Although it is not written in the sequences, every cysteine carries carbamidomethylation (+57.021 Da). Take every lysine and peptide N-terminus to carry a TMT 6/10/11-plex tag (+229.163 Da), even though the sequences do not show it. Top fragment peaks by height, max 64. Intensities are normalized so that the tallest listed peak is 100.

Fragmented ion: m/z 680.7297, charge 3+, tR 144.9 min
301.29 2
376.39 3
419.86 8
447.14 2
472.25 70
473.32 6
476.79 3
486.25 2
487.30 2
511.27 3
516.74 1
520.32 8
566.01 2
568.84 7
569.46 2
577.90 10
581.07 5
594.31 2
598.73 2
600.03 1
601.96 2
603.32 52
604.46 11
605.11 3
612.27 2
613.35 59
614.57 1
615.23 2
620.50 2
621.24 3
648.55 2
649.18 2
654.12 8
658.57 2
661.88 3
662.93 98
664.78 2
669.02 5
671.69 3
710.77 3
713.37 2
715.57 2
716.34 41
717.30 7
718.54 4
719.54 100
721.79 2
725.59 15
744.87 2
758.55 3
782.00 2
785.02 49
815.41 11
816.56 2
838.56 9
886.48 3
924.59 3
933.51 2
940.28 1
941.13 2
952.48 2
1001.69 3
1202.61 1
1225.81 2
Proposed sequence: APLTILNSDAVLMPTVR
Probability correct: 0.99
Modifications: only the fixed ones | Elemental formula: C88[13C]4H159N22[15N]O26S | Calculated mass: 2039.1652 Da | Error: +1.0 ppm | Explained intensity: 84% | Cleavages seen: 11 of 16 | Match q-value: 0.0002 | From protein: Uncharacterized protein (PAPYR_9609, A0ABQ8UC45) | Residues: 45-61 | Taxon: Paratrimastix pyriformis | Neutral mass: 2039.167 Da
Fragment assignments: 719.54 is b(12) 2+, 662.93 is b(11) 2+, 472.25 is y(4), 613.35 is b(10) 2+, 603.32 is y(5), 785.02 is b(13) 2+, 716.34 is y(6), 725.59 is b(5), 604.46 is y(5) M+1, 815.41 is y(7), 577.90 is b(9) 2+, 838.56 is b(6), 520.32 is b(8) 2+, 717.30 is y(6) M+1, 568.84 is b(9)-H2O 2+, 473.32 is y(4) M+1, 886.48 is y(8), 511.27 is b(3), 612.27 is b(4), 658.57 is y(12) 2+, 933.51 is b(16) 2+, 816.56 is y(7) M+1, 1202.61 is y(11)

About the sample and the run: Taxonomy: Paratrimastix pyriformis. Recorded for this sample: material: cells; tmt channels: differential centrifugation subcellular fractions (LOPIT). The protease used was trypsin. Acquisition: CID on Orbitrap Fusion. Fragment masses are of low resolution, good to about 0.5 m/z.